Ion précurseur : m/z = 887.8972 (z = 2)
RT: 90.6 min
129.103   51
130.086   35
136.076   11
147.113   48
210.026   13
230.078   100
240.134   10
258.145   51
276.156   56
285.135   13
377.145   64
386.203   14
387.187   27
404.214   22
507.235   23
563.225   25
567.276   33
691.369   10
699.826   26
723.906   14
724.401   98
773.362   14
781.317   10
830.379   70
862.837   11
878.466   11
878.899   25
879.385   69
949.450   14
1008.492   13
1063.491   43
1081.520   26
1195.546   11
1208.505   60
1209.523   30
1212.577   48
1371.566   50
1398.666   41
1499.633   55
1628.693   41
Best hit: DNFWMTRQEYQEK
Estimated confidence: confident
Alternative assignments: nothing close
Modified residues: none
Error: +1.0 ppm
Intensity explained: 77%
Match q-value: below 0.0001
Organism: Mus musculus
Measured neutral mass: 1773.780 Da
Peak assignments: 129.103 [y1-H2O]; 130.086 [y1-NH3]; 136.076 [imm. Y]; 147.113 [y1]; 230.078 [b2]; 258.145 [y2-H2O]; 276.156 [y2]; 377.145 [b3]; 386.203 [y3-H2O]; 387.187 [y3-NH3]; 404.214 [y3]; 563.225 [b4]; 567.276 [y4]; 699.826 [y10++]; 773.362 [y11++]; 830.379 [y12++]; 878.899 [p-H2O++]; 879.385 [p-NH3++]; 1081.520 [y8]; 1195.546 [y9-NH3]; 1208.505 [b9]; 1212.577 [y9]; 1371.566 [b10]; 1398.666 [y10]; 1499.633 [b11]; 1628.693 [b12]

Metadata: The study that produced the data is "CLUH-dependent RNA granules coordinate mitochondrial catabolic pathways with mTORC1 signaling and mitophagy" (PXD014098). The sample derives from Mus musculus. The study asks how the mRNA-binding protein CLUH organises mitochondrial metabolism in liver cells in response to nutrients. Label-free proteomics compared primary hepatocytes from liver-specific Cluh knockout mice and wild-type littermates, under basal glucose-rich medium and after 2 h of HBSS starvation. Sample conditions: material: primary hepatocytes; genotype: liver-specific Cluh knockout. The digesting enzyme was trypsin. Instrument: Q Exactive (fragmentation by HCD).